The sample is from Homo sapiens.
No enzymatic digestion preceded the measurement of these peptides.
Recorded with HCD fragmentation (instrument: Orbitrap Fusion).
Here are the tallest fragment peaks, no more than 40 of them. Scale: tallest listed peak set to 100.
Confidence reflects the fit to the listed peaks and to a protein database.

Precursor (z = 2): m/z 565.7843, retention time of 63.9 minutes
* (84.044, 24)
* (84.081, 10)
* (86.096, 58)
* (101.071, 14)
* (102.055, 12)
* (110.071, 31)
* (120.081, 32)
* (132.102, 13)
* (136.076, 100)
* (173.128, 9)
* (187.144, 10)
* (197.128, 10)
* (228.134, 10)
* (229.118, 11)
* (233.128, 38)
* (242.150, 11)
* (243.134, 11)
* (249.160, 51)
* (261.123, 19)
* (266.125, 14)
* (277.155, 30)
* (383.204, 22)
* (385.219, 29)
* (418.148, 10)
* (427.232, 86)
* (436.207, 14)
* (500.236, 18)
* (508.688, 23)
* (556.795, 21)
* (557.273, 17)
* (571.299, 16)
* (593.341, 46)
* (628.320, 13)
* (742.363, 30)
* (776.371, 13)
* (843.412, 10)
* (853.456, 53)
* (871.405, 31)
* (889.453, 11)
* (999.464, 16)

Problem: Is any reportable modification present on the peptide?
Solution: Modifications to report: none.

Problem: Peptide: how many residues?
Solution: 9 residues.

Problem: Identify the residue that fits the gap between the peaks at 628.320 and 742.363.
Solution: The distance between the peaks is 114.043, which fits the residue mass of asparagine (N), 114.043.

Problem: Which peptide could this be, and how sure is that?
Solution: RLDWGNEQL (0.99)

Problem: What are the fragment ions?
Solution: immonium L/I = 86.096, b7 = 871.405, b6 = 742.363, b3 = 385.219, immonium E-H2O = 84.044, b8^2+ = 500.236, parent-NH3^2+ = 557.273, b4 = 571.299, b8 = 999.464, b7^2+ = 436.207, immonium Q = 101.071, b5 = 628.320, y1 = 132.102, immonium E = 102.055, y2-H2O = 242.150, y2-NH3 = 243.134, a7 = 843.412

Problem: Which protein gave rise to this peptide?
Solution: Dedicator of cytokinesis protein 4 (DOCK4, Q8N1I0), residues 149 to 157.

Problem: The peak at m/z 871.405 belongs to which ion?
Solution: m/z 871.405: b7, the first 7 residues (RLDWGNE), charge 1+.

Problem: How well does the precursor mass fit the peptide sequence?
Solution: We calculate m/z 565.7831, so the error is +2.1 ppm.